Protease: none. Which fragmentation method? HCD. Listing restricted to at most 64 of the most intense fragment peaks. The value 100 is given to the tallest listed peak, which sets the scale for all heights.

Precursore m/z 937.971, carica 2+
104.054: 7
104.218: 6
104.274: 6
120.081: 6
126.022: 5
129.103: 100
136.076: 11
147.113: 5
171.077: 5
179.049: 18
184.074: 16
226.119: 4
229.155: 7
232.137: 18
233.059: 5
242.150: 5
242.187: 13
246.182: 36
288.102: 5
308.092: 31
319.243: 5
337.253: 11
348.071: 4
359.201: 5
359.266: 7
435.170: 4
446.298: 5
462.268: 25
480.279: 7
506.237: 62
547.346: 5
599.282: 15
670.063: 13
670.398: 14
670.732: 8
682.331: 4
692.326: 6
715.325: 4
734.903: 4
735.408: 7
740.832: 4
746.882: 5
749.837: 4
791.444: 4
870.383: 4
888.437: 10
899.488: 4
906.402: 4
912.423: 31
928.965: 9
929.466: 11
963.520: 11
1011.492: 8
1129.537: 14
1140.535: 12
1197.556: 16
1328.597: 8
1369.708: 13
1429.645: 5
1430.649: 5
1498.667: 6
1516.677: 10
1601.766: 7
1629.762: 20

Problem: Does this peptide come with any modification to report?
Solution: Affirmative: acetylation on the N-terminus.

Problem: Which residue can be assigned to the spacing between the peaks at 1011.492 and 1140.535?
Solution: Subtraction gives 129.043, which matches the residue mass of glutamate (E) (129.043).

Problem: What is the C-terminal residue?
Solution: Valine, symbol V.

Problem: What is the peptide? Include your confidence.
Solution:
- (+42.01)-SYGRPPPDVEGMTSLKV (0.99)

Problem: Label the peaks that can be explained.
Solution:
506.237: b4+
246.182: y2+
912.423: b8+
1629.762: b15+
1197.556: b11+
599.282: b11++
1369.708: y13+
242.187: int. LK
1140.535: b10+
929.466: precursor-NH3++
963.520: y9+
136.076: Imm-Y
1516.677: b14+
928.965: precursor-H2O++
1328.597: b12+
1011.492: b9+
229.155: y2-NH3+
359.266: y3+
1601.766: a15+
104.054: Imm-M
735.408: y7+
1498.667: b14-H2O+
446.298: y4+
547.346: y5+
1430.649: b13+ isotope
1429.645: b13+
749.837: b14-H2O++
715.325: b13++
682.331: b6-H2O+

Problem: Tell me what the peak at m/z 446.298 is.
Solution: Peak at m/z 446.298, assigned y4+: the last 4 residues (SLKV), charge 1+.

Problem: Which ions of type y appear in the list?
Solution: y2, y3, y4, y5, y7, y9 and y13.